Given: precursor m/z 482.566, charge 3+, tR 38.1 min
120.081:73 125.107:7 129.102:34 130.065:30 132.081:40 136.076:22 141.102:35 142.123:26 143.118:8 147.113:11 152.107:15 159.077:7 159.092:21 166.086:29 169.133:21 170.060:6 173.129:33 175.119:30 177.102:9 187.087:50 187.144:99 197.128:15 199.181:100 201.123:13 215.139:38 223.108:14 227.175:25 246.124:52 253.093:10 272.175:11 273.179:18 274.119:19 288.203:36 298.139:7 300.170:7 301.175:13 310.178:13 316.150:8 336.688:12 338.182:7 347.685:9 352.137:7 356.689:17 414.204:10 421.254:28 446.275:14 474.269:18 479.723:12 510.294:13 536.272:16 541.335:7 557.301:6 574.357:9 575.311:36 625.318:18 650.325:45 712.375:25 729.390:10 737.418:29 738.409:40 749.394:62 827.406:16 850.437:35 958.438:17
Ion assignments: 175.119: y1 +R; 288.203: y2 +L; 474.269: y4 +GE; 575.311: y5 +T; 712.375: y6 +H; 356.689: y6++; 827.406: y7 +D; 414.204: y7++; 958.438: y8 +M; 479.723: y8++; 536.272: y9++ +L; 274.119: b2 +SW; 557.301: y5-H2O; 347.685: y6-H2O++; 246.124: a2; 159.092: imm W
ID: SWTLMDHTGELR
Est. probability: 99%
Modified residues: none
Elemental formula: C62H96N18O20S
Calculated monoisotopic mass: 1444.6769 Da
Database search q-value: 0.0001
Neutral mass: 1444.676 Da
Stretches of unproven order: S1-W2, G9-E10

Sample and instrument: Species of origin: Mus musculus. Sample details: material: kidney mitochondrial membranes; genotype: Ndufs4 knockout (-/-); health: Leigh syndrome model; time: age 4-5 weeks. Digestion of the proteins employed trypsin. Recorded with HCD fragmentation (instrument: Q Exactive HF).